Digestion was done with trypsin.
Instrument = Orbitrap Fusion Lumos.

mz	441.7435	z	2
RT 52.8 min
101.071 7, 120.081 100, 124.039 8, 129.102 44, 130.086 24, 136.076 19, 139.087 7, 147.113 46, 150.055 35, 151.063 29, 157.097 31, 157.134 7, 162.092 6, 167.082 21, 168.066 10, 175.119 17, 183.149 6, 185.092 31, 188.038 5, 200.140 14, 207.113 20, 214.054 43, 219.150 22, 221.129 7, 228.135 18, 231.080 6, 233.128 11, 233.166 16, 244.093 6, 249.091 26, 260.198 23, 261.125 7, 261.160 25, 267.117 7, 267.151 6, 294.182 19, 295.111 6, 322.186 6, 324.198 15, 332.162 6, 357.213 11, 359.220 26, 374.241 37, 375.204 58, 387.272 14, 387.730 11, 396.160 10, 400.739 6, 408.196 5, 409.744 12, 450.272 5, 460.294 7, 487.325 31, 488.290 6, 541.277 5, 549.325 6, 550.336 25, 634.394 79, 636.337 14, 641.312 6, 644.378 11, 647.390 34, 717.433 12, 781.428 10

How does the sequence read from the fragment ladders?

Precursor m/z = 441.7435, charge = 2+, neutral mass = 881.472 Da.

Take water plus a proton (19.018) as the start and read the y series from the C-terminus:
y1 147.113: +128.095 = K
y2 260.198: +113.085 = L/I
y3 374.241: +114.043 = N
y4 487.325: +113.084 = L/I
y5 634.394: +147.069 = F
y6 781.428: +147.034 = M(+15.99)
From the end of the y ladder to the whole peptide (MH+): 101.05 = T

b series | from N-terminus | start H+ (1.007):
b2 249.091: +248.084 = a gap that could be M(+15.99) + T
b3 396.160: +147.069 = F

Spectrum assigned to TM(ox)FLNLK (calc. 881.468 Da). The masses do not tell L from I, so that choice is not read from the ladders.

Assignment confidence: 99%
Fragment matches: 120.081 [Imm-F], 129.102 [y1-H2O], 130.086 [y1-NH3], 147.113 [y1], 185.092 [b2-CH4SO], 231.080 [b2-H2O], 249.091 [b2], 260.198 [y2], 332.162 [b3-CH4SO], 357.213 [y3-NH3], 374.241 [y3], 375.204 [internal FLN], 396.160 [b3], 408.196 [internal M(ox)FL], 409.744 [precursor-CH4SO++], 487.325 [y4], 488.290 [internal FLNL], 634.394 [y5], 717.433 [y6-CH4SO], 781.428 [y6]